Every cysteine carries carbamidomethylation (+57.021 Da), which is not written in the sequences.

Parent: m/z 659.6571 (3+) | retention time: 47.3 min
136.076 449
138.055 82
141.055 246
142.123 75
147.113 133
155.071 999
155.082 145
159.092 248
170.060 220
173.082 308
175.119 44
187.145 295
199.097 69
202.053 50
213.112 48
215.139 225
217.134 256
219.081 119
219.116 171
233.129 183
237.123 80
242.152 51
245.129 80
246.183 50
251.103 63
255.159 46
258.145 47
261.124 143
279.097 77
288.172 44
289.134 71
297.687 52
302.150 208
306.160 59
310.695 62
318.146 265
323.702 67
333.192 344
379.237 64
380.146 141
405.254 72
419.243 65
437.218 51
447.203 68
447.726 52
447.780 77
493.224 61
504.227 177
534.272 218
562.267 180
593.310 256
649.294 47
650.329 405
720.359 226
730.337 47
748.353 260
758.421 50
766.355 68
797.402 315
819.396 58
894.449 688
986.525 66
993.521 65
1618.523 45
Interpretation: LTYDSSVAM(ox)VPFGPYWK
Estimated confidence: 0.99
Molecular formula: C94H133N19O26S
Error: +5.3 ppm
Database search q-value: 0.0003
Stretches of unproven order: L1-T2, Y3-D4, S5-V7, A8-M9, P14-Y15
Fragment annotation:
136.08  imm. Y
147.11  y1
155.08  int. GP
159.09  imm. W
187.15  a2
215.14  b2
217.13  int. PF-CO
219.08  int. AM(ox)
233.13  int. PY-CO
245.13  int. PF
251.10  int. YD-CO
258.15  int. SVA
261.12  int. PY
279.10  int. YD
302.15  int. PFG
318.15  int. VAM(ox)
333.19  y2
380.15  int. TYD
447.20  int. PYW
447.73  y7++
493.22  b4
504.23  int. GPYW
562.27  y9-NH3++
593.31  y4
649.29  b6-H2O
650.33  y5
748.35  b7-H2O
766.36  b7
797.40  y6
819.40  b8-H2O
894.45  y7
993.52  y8

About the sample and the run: Origin (species): Glycine max. Stem protein extract; anti-GFP magnetic bead co-IP; on-bead trypsin digestion; HLB cleanup; Easy-nLC 1000 C18 nano-LC, 150 min gradient; Q Exactive top-10 DDA, m/z 300–2000. Sample details: strain: Williams 82; material: stem; genotype: GmIFS2-YFP transgenic; treatment: Sclerotinia sclerotiorum infection; extract: anti-GFP co-immunoprecipitation. The peptides result from digestion with trypsin. Acquisition instrument: Q Exactive.